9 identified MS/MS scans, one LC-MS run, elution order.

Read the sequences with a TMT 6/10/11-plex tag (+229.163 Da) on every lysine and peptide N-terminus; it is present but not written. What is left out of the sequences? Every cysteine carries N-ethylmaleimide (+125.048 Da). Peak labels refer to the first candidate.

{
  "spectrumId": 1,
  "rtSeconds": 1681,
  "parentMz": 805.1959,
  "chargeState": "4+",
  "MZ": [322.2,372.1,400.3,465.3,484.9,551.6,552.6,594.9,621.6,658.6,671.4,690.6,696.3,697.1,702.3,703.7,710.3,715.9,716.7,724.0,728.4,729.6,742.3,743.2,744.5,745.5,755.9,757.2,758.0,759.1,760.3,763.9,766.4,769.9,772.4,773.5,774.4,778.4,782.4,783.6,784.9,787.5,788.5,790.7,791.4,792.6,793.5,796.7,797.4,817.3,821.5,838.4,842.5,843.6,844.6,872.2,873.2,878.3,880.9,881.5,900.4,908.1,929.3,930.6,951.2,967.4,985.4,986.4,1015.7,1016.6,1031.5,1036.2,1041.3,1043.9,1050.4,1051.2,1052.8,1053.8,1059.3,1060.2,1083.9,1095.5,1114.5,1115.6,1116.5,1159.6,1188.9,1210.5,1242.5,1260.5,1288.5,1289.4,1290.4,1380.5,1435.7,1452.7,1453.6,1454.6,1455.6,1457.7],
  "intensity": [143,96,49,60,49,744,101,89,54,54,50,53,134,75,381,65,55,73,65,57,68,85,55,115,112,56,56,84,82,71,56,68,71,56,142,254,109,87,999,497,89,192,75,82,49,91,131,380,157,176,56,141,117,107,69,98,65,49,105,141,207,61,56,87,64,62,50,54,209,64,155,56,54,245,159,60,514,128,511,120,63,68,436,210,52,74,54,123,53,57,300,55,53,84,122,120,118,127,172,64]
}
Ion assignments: 551.6 -> y6²⁺, 1052.8 -> y15²⁺, 1059.3 -> b18²⁺, 1114.5 -> b9, 702.3 -> y15³⁺, 1115.6 -> b9 M+1, 1015.7 -> b17²⁺, 817.3 -> y11²⁺, 793.5 -> b13²⁺, 842.5 -> b6, 743.2 -> b5, 880.9 -> y12²⁺, 872.2 -> y12-H2O²⁺, 594.9 -> y7²⁺, 930.6 -> y13²⁺, 729.6 -> b12²⁺, 1457.7 -> b12, 929.3 -> b7, 986.4 -> b8
Sequence: NPSSQVSGQPFVQTTNQSPPSSKK
Certainty: 0.99
PTMs: only the fixed ones
Bonds covered: 10 of 23
Protein match: Poly(A) RNA polymerase, mitochondrial (Mtpap, Q9D0D3)
Residues: 155-178
Taxon: Mus musculus

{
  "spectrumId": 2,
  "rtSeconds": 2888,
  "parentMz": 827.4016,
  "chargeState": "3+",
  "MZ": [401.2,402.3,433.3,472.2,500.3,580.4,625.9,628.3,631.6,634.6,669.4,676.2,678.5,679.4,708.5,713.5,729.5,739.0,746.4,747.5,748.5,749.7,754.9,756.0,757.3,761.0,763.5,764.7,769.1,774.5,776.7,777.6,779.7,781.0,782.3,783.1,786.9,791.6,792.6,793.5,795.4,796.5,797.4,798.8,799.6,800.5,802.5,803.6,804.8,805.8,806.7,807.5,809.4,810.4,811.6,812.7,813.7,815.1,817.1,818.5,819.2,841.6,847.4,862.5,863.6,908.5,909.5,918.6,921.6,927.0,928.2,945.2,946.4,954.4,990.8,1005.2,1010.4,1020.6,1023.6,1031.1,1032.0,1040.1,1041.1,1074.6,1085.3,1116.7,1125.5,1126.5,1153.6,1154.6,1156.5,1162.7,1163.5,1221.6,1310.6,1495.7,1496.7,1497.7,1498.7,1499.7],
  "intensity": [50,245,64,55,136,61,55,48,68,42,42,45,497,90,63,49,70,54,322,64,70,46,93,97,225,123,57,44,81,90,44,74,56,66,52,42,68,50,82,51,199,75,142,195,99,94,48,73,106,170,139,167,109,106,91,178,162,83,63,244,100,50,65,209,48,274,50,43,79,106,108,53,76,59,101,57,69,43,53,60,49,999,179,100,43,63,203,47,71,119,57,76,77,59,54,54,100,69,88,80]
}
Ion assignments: 1040.1 -> y17²⁺, 678.5 -> y10²⁺, 402.3 -> b2, 757.3 -> b5, 862.5 -> y14²⁺, 1125.5 -> b9, 500.3 -> y3, 927.0 -> y15²⁺, 1153.6 -> b18²⁺, 628.3 -> b4, 1126.5 -> b9 M+1
Sequence: GDPEEPVGDSQLGQWRPCR
Certainty: 0.99
PTMs: only the fixed ones
Bonds covered: 6 of 18
Protein match: PWWP domain-containing DNA repair factor 3A (Pwwp3a, Q6DID5)
Residues: 511-529
Taxon: Mus musculus

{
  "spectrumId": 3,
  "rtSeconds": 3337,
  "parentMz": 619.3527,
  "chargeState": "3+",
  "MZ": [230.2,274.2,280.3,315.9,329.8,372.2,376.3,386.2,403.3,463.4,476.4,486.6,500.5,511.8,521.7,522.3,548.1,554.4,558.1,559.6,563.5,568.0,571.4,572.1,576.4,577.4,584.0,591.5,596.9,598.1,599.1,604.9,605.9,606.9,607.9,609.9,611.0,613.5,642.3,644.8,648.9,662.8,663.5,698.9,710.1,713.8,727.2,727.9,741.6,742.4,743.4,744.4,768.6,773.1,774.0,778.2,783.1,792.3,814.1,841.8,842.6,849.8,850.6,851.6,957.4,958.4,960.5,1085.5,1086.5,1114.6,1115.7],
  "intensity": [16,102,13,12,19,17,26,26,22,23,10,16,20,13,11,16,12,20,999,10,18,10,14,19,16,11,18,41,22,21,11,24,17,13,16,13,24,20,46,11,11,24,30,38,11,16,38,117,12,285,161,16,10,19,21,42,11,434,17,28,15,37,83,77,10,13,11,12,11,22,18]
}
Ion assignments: 558.1 -> b5²⁺, 792.3 -> b9²⁺, 742.4 -> y6, 743.4 -> y6 M+1, 274.2 -> y2, 841.8 -> b10²⁺, 662.8 -> b7²⁺, 403.3 -> y3, 1114.6 -> b5, 613.5 -> precursor-H2O³⁺, 500.5 -> b4²⁺, 1115.7 -> b5 M+1
Sequence: KALCDPLEEVR
Certainty: 0.99
PTMs: only the fixed ones
Bonds covered: 6 of 10
Protein match: Stalled ribosome sensor GCN1 (Gcn1, E9PVA8)
Residues: 2012-2022
Taxon: Mus musculus

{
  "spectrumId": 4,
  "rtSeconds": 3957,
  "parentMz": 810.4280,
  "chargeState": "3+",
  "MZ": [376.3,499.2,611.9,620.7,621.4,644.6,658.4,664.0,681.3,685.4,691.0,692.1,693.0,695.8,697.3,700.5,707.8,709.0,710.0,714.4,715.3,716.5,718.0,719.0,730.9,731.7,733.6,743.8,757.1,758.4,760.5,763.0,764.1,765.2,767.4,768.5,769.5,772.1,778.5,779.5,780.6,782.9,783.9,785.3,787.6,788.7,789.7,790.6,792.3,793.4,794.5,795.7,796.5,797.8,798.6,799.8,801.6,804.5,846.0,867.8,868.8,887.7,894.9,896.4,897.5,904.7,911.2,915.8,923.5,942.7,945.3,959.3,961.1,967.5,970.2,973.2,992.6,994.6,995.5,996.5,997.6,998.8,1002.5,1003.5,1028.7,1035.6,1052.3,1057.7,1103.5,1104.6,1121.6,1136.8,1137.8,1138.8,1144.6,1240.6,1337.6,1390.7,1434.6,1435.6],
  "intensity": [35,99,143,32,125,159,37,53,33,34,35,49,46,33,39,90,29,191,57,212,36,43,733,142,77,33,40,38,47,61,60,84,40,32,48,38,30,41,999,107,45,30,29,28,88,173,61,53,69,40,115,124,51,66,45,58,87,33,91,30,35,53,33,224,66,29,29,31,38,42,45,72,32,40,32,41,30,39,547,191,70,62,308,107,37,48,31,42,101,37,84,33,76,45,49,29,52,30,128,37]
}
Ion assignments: 718.0 -> y14²⁺, 995.5 -> b7, 1002.5 -> y10, 896.4 -> b6, 714.4 -> b11²⁺, 996.5 -> b7 M+1, 709.0 -> y14-H2O²⁺ or y20-H2O³⁺, 611.9 -> y12-H2O²⁺, 1434.6 -> y14, 1003.5 -> y10 M+1, 1103.5 -> y11, 763.0 -> b12²⁺, 897.5 -> b6 M+1, 1337.6 -> y13, 767.4 -> y15²⁺, 1035.6 -> b17²⁺, 1104.6 -> y11 M+1, 1435.6 -> y14 M+1, 620.7 -> y12²⁺, 1240.6 -> y12
Sequence: GNGYFQVPPHTPVIFGEAGGR
Certainty: 0.99
PTMs: only the fixed ones
Bonds covered: 8 of 20
Protein match: WD repeat-containing protein 48 (Wdr48, Q8BH57)
Residues: 503-523
Taxon: Mus musculus

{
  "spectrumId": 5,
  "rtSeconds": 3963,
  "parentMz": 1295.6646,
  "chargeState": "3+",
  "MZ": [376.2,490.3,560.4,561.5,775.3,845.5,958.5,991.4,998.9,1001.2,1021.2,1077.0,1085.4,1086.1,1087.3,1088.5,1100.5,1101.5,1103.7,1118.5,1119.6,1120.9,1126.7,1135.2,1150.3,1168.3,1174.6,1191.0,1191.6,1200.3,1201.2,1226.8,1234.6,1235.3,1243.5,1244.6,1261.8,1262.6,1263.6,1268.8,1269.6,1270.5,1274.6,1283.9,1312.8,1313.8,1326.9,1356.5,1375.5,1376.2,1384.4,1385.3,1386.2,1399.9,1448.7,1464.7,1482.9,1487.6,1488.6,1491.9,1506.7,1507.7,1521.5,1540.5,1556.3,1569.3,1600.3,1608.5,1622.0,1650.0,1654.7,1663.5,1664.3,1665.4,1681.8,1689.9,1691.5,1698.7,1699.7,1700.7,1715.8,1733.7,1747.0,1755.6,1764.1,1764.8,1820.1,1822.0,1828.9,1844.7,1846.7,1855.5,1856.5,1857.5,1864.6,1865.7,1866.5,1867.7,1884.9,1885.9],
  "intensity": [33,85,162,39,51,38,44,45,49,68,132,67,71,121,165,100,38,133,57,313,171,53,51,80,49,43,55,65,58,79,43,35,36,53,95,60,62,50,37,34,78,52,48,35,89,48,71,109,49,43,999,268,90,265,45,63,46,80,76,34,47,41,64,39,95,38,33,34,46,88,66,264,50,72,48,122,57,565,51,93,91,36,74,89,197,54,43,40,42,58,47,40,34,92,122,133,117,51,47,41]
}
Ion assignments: 1384.4 -> b24²⁺, 1698.7 -> y30²⁺ or b14-NH3, 1118.5 -> y8, 1399.9 -> y24²⁺, 1663.5 -> b29²⁺, 1764.1 -> y31²⁺, 1119.6 -> y8 M+1, 1087.3 -> b8, 560.4 -> y3, 1101.5 -> y8-NH3, 1021.2 -> y17²⁺, 1356.5 -> y23²⁺, 1088.5 -> b8 M+1, 1243.5 -> b10-H2O, 1715.8 -> b14, 1755.6 -> b31²⁺, 1312.8 -> y22²⁺, 1650.0 -> y29²⁺, 490.3 -> b2, 1487.6 -> b12, 1488.6 -> b12 M+1, 1001.2 -> b16²⁺, 1844.7 -> b15, 1174.6 -> b9, 775.3 -> y5, 1150.3 -> y19²⁺, 1884.9 -> y16, 958.5 -> b7, 1885.9 -> y16 M+1, 561.5 -> y3 M+1, 845.5 -> b6, 1234.6 -> b21²⁺, 1491.9 -> b26²⁺, 376.2 -> y1
Sequence: EMPGSNIESSPEVEERPAVLSALDQSQSQPSK
Certainty: 0.99
PTMs: only the fixed ones
Bonds covered: 19 of 31
Protein match: Serine/arginine repetitive matrix protein 2 (Srrm2, Q8BTI8)
Residues: 1221-1252
Taxon: Mus musculus

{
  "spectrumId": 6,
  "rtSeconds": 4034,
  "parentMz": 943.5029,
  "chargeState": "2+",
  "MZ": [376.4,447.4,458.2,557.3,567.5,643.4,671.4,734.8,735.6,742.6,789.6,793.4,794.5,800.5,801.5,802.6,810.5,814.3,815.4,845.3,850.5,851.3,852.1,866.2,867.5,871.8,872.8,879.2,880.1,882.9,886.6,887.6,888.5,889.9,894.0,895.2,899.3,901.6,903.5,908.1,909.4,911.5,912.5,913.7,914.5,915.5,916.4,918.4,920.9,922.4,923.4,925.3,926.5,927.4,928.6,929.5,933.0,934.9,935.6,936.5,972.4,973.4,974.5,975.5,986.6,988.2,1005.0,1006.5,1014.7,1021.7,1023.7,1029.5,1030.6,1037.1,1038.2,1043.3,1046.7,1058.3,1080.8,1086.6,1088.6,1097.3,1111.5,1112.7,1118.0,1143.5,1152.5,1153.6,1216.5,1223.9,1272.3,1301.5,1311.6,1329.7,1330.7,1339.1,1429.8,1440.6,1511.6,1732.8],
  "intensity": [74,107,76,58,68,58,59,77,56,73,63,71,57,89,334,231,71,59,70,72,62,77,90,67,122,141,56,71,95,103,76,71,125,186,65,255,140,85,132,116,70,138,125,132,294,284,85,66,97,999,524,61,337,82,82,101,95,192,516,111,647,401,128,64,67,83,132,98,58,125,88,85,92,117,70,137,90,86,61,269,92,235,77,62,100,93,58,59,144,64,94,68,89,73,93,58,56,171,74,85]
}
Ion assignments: 972.4 -> b5, 973.4 -> b5 M+1, 801.5 -> y5, 914.5 -> y6, 447.4 -> y2, 1311.6 -> y9-H2O, 1029.5 -> y7, 458.2 -> b1, 376.4 -> y1, 1329.7 -> y9, 671.4 -> b3, 557.3 -> b2, 643.4 -> a3
Sequence: CVNWDLPQEAK
Certainty: 0.90
PTMs: only the fixed ones
Bonds covered: 8 of 10
Protein match: Phosphatidylinositol 3-kinase catalytic subunit type 3 (Pik3c3, Q6PF93)
Residues: 336-346
Taxon: Mus musculus

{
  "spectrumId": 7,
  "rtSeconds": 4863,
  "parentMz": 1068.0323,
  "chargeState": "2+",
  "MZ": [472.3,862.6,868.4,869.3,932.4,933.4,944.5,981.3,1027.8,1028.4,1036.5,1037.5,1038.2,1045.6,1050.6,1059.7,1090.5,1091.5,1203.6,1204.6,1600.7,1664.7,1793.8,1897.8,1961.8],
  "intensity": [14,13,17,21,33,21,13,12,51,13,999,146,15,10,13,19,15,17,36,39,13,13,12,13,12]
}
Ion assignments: 1027.8 -> y10-H2O, 1203.6 -> b7, 932.4 -> y9, 933.4 -> y9 M+1, 1090.5 -> b6, 472.3 -> b2
Sequence: LELNYCIPM[Oxidation]GVQGGDR
Certainty: 0.90
PTMs: oxidation on M9
Bonds covered: 3 of 15
Protein match: Sorting and assembly machinery component 50 homolog (Samm50, Q8BGH2)
Residues: 440-455
Taxon: Mus musculus

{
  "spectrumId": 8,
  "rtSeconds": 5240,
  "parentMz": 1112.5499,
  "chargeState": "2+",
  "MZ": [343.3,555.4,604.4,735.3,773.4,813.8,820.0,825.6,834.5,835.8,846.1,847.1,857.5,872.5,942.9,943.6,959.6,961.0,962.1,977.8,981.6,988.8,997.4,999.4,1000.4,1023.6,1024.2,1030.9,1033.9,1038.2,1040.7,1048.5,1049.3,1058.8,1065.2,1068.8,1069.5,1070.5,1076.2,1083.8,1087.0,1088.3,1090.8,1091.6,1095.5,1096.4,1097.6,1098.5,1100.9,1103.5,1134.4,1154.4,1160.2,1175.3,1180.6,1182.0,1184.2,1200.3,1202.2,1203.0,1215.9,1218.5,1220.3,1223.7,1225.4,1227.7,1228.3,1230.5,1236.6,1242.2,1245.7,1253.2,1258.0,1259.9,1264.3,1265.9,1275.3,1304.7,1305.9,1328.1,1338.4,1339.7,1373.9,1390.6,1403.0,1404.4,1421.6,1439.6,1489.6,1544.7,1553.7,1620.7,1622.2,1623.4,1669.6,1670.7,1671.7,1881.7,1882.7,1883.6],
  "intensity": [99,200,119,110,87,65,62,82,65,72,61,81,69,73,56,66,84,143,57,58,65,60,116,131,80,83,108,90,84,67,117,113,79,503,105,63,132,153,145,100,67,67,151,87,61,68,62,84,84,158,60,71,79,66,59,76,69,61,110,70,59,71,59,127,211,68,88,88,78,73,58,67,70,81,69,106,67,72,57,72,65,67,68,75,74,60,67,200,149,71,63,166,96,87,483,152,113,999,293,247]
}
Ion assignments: 1881.7 -> y16, 1669.6 -> y14, 1882.7 -> y16 M+1, 1225.4 -> y10, 555.4 -> b3, 1439.6 -> y12, 1620.7 -> b11, 1103.5 -> precursor-H2O²⁺, 1670.7 -> y14 M+1, 1489.6 -> b10, 999.4 -> b7, 604.4 -> y6 or y10-H2O²⁺, 997.4 -> y9, 735.3 -> y7, 343.3 -> b1, 1000.4 -> b7 M+1, 1390.6 -> b9, 1227.7 -> b8, 1421.6 -> y12-H2O, 1338.4 -> y11, 981.6 -> b7-H2O
Sequence: IPDTETLCYVMPSSSAR
Certainty: 0.99
PTMs: only the fixed ones
Bonds covered: 9 of 16
Protein match: G/T mismatch-specific thymine DNA glycosylase (Tdg, P56581)
Residues: 270-286
Taxon: Mus musculus

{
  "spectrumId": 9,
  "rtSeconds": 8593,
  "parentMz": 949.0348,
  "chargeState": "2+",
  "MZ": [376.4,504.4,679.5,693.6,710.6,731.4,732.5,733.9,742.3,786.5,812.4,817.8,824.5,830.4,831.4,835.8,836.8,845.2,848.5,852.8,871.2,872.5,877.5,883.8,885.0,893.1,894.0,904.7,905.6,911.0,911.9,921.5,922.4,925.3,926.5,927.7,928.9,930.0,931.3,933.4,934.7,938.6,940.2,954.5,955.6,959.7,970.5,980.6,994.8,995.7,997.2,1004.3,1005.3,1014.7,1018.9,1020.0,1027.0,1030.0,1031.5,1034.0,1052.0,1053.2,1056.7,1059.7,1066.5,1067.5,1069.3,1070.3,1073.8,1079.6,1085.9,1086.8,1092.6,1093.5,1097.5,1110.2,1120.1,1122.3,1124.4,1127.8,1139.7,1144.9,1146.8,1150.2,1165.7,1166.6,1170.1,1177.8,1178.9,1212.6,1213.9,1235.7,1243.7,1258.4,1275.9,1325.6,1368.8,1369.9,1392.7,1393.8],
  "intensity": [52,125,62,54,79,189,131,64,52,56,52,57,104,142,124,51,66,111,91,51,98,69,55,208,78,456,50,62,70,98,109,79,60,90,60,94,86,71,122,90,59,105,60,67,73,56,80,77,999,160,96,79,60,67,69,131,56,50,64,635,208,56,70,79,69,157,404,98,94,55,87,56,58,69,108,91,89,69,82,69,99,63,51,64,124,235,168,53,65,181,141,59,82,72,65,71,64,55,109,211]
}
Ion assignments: 1166.6 -> b9, 731.4 -> y4, 1067.5 -> b8, 830.4 -> y5, 1392.7 -> b11, 824.5 -> b6, 1243.7 -> y9, 1235.7 -> a10, 812.4 -> y5-H2O, 376.4 -> y1
Sequence: AHSEAVSRVPEEK
Certainty: 0.90
PTMs: only the fixed ones
Bonds covered: 6 of 12
Protein match: RIKEN cDNA 2900026A02 gene (2900026A02Rik, A0A1B0GR85)
Residues: 739-751
Taxon: Mus musculus

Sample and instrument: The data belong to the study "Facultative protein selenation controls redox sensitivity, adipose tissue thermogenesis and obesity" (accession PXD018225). This one is from Mus musculus. The digest was prepared with trypsin. The instrument was LTQ Orbitrap Velos, and the fragmentation method was CID. Fragment masses are of low resolution, good to about 0.5 m/z.